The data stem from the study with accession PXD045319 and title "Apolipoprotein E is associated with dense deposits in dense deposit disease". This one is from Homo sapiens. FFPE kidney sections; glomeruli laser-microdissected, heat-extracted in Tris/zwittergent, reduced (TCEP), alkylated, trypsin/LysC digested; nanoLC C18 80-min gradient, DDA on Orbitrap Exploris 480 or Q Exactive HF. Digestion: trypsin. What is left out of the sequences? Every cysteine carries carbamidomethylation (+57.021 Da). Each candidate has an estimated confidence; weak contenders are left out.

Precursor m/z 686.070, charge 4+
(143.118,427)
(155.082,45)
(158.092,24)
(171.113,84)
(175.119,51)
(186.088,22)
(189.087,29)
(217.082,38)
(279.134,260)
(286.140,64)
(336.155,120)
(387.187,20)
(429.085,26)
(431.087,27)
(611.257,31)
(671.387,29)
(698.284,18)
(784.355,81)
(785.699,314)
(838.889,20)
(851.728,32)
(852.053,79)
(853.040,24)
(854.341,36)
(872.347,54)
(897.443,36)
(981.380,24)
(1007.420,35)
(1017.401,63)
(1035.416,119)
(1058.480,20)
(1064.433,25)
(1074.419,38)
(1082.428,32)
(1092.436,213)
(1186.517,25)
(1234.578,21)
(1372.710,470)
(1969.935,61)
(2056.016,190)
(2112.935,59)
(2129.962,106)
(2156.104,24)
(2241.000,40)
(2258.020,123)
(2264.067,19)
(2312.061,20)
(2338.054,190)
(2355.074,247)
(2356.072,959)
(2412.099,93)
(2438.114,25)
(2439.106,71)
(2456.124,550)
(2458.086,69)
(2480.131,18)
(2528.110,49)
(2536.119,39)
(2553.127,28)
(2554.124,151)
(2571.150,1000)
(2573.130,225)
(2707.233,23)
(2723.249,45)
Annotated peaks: 175.119 is y1, 671.387 is y7, 1234.578 is y11, 838.889 is y15²⁺, 1969.935 is y17, 2129.962 is y18, 2258.020 is y19, 2355.074 is y20, 785.699 is y20³⁺, 2456.124 is y21, 2571.150 is y22, 171.113 is b2, 286.140 is b3, 387.187 is b4, 158.092 is y1-NH3, 2112.935 is y18-NH3, 2241.000 is y19-NH3, 2338.054 is y20-NH3, 2438.114 is y21-H2O, 2439.106 is y21-NH3, 2553.127 is y22-H2O, 2554.124 is y22-NH3, 143.118 is a2, 155.082 is int PG, 189.087 is int DT-CO, 217.082 is int DT
Rank 1: GIDTPQCHRFTGHCSCRPGVSGVR
Confidence: 0.90
PTMs: only the fixed ones | Formula: C111H177N41O35S3 | Calculated mass: 2740.2493 Da | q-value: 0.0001 | Protein: Laminin subunit beta-2 (LAMB2, P55268) | Residues: 1149-1172 | Taxon: Homo sapiens | Measured neutral mass: 2740.251 Da